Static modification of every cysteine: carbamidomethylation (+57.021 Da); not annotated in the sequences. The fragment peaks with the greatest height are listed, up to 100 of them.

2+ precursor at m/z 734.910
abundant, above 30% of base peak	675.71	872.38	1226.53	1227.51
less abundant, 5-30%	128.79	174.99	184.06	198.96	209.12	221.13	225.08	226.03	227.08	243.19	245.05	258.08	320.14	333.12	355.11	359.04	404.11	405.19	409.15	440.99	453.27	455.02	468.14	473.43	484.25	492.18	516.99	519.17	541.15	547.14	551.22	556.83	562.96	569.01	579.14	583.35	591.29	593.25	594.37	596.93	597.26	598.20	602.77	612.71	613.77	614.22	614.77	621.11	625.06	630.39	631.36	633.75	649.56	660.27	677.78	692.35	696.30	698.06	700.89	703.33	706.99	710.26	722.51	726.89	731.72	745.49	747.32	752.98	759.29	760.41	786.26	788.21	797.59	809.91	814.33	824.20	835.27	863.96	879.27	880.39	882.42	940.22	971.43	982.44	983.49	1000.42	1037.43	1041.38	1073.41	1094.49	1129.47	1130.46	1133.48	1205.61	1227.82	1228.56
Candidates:
1. NKPEQLEIIATGR: secure
PTMs: none
Chemical formula: C63H109N19O21
Calculated mass: 1467.8045 Da
Explained intensity: 35%
Bonds covered: 10 of 12
Species: Trichodesmium erythraeum
Order taken from the database: T11-G12
Fragment ions: 174.99 = y1, 333.12 = y3, 404.11 = y4, 630.39 = y6, 759.29 = y7, 872.38 = y8, 1000.42 = y9, 1129.47 = y10, 1226.53 = y11, 613.77 = y11++, 677.78 = y12++, 597.26 = b5, 710.26 = b6, 982.44 = y9-H2O, 225.08 = b2-H2O, 226.03 = b2-NH3, 579.14 = b5-H2O, 692.35 = b6-H2O, 1037.43 = a9, 598.20 = b5 13C, 631.36 = y6 13C, 1130.46 = y10 13C, 1227.51 = y11 13C

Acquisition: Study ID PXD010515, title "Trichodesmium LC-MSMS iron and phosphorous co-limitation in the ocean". Sample species: Trichodesmium erythraeum IMS101. The protease here was trypsin. Run on Orbitrap Fusion. The fragment scans are low resolution (about ±0.5 m/z).